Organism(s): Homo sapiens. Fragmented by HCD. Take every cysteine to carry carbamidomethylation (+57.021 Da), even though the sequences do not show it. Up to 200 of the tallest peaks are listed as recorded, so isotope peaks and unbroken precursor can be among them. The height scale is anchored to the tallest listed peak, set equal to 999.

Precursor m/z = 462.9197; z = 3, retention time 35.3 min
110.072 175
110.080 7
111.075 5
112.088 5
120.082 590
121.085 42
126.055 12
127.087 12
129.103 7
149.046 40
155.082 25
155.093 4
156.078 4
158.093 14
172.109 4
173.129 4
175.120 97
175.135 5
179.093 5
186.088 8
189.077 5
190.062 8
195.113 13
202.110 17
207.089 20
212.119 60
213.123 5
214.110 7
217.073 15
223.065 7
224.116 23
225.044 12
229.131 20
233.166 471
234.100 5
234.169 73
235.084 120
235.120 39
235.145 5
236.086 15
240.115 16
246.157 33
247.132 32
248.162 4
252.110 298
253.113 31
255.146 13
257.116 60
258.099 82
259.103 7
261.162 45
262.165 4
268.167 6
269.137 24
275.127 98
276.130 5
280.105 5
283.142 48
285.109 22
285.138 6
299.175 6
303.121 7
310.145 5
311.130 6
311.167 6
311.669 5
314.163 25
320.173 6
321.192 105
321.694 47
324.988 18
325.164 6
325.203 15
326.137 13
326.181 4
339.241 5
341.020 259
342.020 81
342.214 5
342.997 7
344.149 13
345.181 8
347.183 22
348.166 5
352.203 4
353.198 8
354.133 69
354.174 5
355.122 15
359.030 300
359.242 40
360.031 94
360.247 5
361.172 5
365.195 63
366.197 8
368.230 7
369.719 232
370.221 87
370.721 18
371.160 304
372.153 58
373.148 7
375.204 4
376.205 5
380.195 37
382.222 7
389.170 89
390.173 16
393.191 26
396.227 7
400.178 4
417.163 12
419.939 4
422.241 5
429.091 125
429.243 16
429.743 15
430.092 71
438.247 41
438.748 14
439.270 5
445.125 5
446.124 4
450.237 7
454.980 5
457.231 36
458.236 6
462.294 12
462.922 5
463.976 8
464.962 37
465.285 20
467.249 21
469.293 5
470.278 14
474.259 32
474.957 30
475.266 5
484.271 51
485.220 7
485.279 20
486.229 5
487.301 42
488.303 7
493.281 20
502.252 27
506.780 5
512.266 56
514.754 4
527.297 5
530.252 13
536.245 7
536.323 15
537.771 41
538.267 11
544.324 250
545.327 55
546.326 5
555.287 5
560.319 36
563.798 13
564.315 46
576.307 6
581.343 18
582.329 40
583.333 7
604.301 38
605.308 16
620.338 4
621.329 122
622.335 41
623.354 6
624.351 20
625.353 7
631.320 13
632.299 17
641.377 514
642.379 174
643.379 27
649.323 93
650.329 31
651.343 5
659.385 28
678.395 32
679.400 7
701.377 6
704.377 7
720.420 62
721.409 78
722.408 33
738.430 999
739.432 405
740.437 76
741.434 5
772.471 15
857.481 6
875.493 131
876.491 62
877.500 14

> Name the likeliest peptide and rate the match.
FINHHPPGQIAR (prob. 99%)

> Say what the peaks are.
y1 175.120
y2 246.157
y3 359.242
y4 487.301
y5 544.324
y6 641.377
y6^2 321.192
y7 738.430
y7^2 369.719
y8 875.493
y8^2 438.247
y9^2 506.780
y10^2 563.798
y10^3 376.205
y11^2 620.338
b2 261.162
b3 375.204
b4 512.266
b5 649.323
b5^2 325.164
y1-17 158.093
y2-17 229.131
y3-17 342.214
y4-18 469.293
y4-17 470.278
y5-17 527.297
y6-17 624.351
y7-17 721.409
y10-17^2 555.287
b5-17 632.299
a2 233.166
a4 484.271
a5 621.329
prec^3 462.922
PG-28 internal 127.087
PG internal 155.082
GQ internal 186.088
PP internal 195.113
NH-28 internal 224.116
HP internal 235.120
HH-28 internal 247.132
NH internal 252.110
HH internal 275.127
PGQ internal 283.142
GQI internal 299.175
INH internal 365.195
PPGQ internal 380.195
NHH internal 389.170
PGQI internal 396.227
PPGQI internal 493.281
INHH internal 502.252
PPGQIA internal 564.315
imm. H 110.072
imm. R-17 112.088
imm. F 120.082
imm. H iso1 111.075
imm. F iso1 121.085
a2 iso1 234.169
NH internal iso1 253.113
b2 iso1 262.165
HH internal iso1 276.130
y6^2 iso1 321.694
y3 iso1 360.247
INH internal iso1 366.197
y7^2 iso1 370.221
y7^2 iso2 370.721
NHH internal iso1 390.173
y8^2 iso1 438.748
a4 iso1 485.279
y4 iso1 488.303
y5 iso1 545.327
y5 iso2 546.326
a5 iso1 622.335
y6-17 iso1 625.353
y6 iso1 642.379
y6 iso2 643.379
b5 iso1 650.329
y7-17 iso1 722.408
y7 iso1 739.432
y7 iso2 740.437
y7 iso3 741.434
y8 iso1 876.491
y8 iso2 877.500